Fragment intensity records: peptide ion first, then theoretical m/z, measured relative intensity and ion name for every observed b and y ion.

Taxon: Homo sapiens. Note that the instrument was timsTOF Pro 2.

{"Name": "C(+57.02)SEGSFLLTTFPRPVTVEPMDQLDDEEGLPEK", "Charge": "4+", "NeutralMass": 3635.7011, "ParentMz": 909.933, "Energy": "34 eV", "mz": [248.070,808.361,1096.498,672.356,946.982,995.450,1011.504,916.426,1031.453,373.208], "relInt": [100,93,89,80,78,74,68,58,40,37], "assignment": ["b2","y14²⁺","b10","y6","b17²⁺","b9","b18²⁺","y8","y9","y3"]}

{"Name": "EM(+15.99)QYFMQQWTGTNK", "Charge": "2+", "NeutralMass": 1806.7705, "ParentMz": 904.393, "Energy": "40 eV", "mz": [419.225,277.085,706.352,715.276,405.144,1240.578,261.156,362.203,1102.433,962.469,846.316,520.273,834.410,568.207,974.375,1093.510], "relInt": [100,84,84,83,68,67,63,58,46,43,42,40,39,36,33,6], "assignment": ["y4","b2","y6","b5","b3","y10","y2","y3","b8","y8","b6","y5","y7","b4","b7","y9"]}

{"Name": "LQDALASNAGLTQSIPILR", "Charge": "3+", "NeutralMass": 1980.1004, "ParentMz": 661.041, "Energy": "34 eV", "mz": [498.340,698.456,520.827,428.214,288.203,884.447,927.562,357.177,611.424,464.285,541.298,1097.668,826.515,1054.553,941.469,612.335,813.410], "relInt": [100,62,30,28,27,24,23,21,20,18,18,17,16,15,15,14,12], "assignment": ["y4","y6","y9²⁺","b4","y2","b9","y8","b3","y5","y8²⁺","b5","y10","y7","b11","b10","b6","b8"]}

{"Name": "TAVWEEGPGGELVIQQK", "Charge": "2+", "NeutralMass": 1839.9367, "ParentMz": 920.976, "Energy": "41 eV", "mz": [458.240,728.466,773.346,516.314,587.282,403.230,1325.637,971.552,927.421,1125.626,857.509,1226.569,615.382,870.399,1254.669,1113.485,716.325,1068.605,914.531], "relInt": [100,81,78,67,65,62,55,55,52,49,48,42,38,37,33,31,29,27,24], "assignment": ["b4","y6","b7","y4","b5","y3","b13","y9","b9","y11","y7","b12","y5","b8","y12","b11","b6","y10","y8"]}

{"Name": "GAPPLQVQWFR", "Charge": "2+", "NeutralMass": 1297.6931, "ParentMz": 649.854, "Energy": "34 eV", "mz": [735.394,863.452,508.267,322.187,564.314,636.325,976.536,791.441,663.382,323.171,1073.589,1170.642,436.255,977.520], "relInt": [100,89,69,61,53,46,46,39,36,30,28,28,27,23], "assignment": ["y5","y6","y3","y2","b6","y4","y7","b8","b7","b4","y8","y9","b5","b9"]}

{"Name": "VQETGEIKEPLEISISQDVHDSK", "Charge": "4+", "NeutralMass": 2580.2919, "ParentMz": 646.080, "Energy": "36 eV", "mz": [349.172,679.333,515.246,915.417,585.299,677.348,357.177,1028.501,644.289,486.231,1115.533,1357.659,828.385,700.326,1062.545], "relInt": [100,98,89,86,67,67,62,60,56,54,46,45,45,36,27], "assignment": ["y3","y12²⁺","b5","y8","y5","b12²⁺","b3","y9","b6","y4","y10","y12","y7","y6","y19²⁺"]}

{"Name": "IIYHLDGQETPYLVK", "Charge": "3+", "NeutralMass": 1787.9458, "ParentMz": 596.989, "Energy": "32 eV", "mz": [781.896,838.438,700.364,619.381,720.429,849.472,812.430,527.298,977.530,755.409,1149.579,1069.531,940.489], "relInt": [100,82,79,66,63,53,49,48,47,47,45,37,17], "assignment": ["y13²⁺","y14²⁺","y12²⁺","y5","y6","y7","b7","b4","y8","b6","y10","b9","b8"]}

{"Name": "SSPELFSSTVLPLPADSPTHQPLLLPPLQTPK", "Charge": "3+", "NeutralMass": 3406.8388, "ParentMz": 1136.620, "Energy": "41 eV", "mz": [1187.181,1025.570,835.383,780.461,1148.583,1287.239,661.319,748.351,1035.499,1130.639,514.251], "relInt": [100,96,91,80,74,73,68,63,48,40,32], "assignment": ["y22²⁺","y19²⁺","b8","y7","b11","y24²⁺","b6","b7","b10","y21²⁺","b5"]}

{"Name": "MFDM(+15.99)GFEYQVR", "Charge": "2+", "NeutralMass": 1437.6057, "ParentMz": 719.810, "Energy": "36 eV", "mz": [1160.504,898.442,694.352,402.246,394.143,841.420,565.309,874.311,279.116,598.200,541.179,274.187,1307.573,1045.477,745.268], "relInt": [100,99,67,65,62,58,57,48,44,33,29,26,22,22,19], "assignment": ["y9","y7","y5","y3","b3","y6","y4","b7","b2","b5","b4","y2","y10","y8","b6"]}

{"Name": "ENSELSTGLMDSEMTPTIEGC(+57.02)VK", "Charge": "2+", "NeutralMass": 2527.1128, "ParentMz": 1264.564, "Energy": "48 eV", "mz": [1264.536,592.276,903.460,1004.508,1264.591,818.353,1466.650,761.331,463.233,573.251,705.360], "relInt": [100,75,73,71,56,49,49,43,41,26,18], "assignment": ["b12","y5","y8","y9","y11","b8","y13","b7","y4","b5","y6"]}

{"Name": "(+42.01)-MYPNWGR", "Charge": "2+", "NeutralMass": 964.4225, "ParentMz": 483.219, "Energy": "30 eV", "mz": [629.315,532.263,418.220,792.379,232.140], "relInt": [100,28,27,14,9], "assignment": ["y5","y4","y3","y6","y2"]}

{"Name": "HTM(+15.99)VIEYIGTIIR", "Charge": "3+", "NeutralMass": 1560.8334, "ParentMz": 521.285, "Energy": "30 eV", "mz": [559.356,598.302,485.218,386.149,727.344,502.335,672.440,502.250,401.287,890.408], "relInt": [100,63,62,61,49,46,42,41,38,32], "assignment": ["y5","b5","b4","b3","b6","y4","y6","b8²⁺","y3","b7"]}

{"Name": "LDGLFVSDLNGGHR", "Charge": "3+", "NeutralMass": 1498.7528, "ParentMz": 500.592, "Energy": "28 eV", "mz": [954.475,477.741,399.224,653.348,1101.544,855.407,540.264], "relInt": [100,94,75,56,43,37,32], "assignment": ["y9","y9²⁺","b4","y6","y10","y8","y5"]}